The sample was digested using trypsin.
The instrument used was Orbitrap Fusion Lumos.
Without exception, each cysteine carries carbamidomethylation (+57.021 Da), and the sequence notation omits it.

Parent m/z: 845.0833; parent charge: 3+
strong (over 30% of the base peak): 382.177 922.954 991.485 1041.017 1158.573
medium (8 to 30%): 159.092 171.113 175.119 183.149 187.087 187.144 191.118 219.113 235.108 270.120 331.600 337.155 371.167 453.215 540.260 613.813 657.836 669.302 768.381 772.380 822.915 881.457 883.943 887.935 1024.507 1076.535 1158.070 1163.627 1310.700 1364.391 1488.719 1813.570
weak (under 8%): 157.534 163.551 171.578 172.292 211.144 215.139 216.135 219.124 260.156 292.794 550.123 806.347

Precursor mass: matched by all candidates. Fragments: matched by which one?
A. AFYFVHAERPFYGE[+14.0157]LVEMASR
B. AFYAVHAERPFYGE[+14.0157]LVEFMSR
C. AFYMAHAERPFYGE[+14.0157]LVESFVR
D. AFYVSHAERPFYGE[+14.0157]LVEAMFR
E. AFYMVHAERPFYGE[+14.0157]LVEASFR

Option B. b and y ion matches: 5 for A, 15 for B, 5 for C, 8 for D and 5 for E.

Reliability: strong
Ions assigned: int(AV) (171.113), y1 (175.119), a2 (191.118), b2 (219.113), int(YA) (235.108), b3 (382.177), b4 (453.215), y4 (540.260), y5 (669.302), y19^3+ (772.380), y13^2+ (822.915), y7 (881.457), y15^2+ (922.954), y16^2+ (991.485), y8 (1024.507), y17^2+ (1041.017), y18^2+ (1076.535), y19^2+ (1158.070), y19^2+ isotope (1158.573), y12 (1488.719)